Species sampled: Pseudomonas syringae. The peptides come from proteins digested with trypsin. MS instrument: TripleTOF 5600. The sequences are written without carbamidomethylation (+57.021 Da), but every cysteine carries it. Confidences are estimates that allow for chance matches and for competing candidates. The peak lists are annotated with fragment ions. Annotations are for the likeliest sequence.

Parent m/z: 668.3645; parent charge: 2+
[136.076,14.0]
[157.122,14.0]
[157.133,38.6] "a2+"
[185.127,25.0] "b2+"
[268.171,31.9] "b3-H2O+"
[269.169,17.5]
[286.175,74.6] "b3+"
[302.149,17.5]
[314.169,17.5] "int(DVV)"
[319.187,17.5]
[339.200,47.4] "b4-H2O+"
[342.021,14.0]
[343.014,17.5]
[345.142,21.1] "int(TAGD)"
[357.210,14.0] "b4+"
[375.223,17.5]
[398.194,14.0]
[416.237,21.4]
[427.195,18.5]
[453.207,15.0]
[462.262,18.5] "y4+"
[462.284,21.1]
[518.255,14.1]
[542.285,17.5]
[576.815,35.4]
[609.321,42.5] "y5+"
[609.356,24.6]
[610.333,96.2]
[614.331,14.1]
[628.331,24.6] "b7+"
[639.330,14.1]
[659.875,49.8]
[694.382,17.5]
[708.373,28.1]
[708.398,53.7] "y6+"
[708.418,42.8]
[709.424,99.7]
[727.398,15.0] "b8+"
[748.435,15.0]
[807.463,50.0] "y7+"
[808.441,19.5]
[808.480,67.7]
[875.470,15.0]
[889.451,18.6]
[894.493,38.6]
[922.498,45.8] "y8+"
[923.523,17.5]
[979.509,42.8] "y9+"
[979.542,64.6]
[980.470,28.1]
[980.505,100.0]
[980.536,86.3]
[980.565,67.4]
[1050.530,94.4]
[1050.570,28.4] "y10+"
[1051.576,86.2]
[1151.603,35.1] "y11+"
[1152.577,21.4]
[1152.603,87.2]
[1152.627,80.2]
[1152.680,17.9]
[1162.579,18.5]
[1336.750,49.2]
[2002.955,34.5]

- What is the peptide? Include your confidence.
  ALTAGDVVFSLSR
Match confidence: 0.99
Lower-ranked matches: -

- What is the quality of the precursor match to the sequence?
  With a calculated m/z of 668.3670, the error comes to -3.7 ppm.

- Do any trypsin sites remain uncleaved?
  No, none.

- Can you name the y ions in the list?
  y4, y5, y6, y7, y8, y9, y10 and y11.

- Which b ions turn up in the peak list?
  b2, b3, b4, b7 and b8.